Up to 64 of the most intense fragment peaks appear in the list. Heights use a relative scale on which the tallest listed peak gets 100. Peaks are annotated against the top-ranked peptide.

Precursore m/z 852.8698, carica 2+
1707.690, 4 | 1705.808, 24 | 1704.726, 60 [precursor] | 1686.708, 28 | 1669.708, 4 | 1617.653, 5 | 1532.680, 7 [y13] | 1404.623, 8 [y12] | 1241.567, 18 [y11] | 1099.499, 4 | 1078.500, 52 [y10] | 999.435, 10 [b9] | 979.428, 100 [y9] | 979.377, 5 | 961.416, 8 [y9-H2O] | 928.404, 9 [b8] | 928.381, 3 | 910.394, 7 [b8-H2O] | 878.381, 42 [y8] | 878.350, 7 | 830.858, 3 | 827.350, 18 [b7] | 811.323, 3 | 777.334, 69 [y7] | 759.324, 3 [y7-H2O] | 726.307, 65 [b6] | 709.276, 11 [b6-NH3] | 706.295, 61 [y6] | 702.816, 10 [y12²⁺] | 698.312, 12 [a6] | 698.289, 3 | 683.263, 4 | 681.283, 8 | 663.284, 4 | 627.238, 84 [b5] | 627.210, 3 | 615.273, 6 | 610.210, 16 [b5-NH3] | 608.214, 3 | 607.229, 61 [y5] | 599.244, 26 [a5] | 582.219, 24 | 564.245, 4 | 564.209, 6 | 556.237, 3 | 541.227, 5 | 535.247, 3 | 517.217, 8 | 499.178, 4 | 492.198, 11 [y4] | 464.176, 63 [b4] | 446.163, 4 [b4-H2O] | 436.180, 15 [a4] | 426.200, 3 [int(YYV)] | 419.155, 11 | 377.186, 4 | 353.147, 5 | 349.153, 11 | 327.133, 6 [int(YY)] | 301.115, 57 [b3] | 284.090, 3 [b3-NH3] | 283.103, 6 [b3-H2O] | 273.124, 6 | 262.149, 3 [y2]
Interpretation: DGQYYVTTAVDDDSR
Probability: 0.99
Could also be: none close
Modified residues: none
Chemical formula: C71H105N19O30
Calculated mass: 1703.7275 Da
Explained intensity: 81%
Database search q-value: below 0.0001
Protein: Prepilin-type N-terminal cleavage/methylation domain-containing protein (Amuc_0745, B2UQ46)
Location: 85-99
Taxon: Akkermansia muciniphila

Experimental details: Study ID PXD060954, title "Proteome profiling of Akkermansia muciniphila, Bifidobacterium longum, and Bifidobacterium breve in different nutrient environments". The sample was sourced from Akkermansia muciniphila ATCC BAA-835. Peptides were produced with trypsin as the protease. Instrument | timsTOF Pro.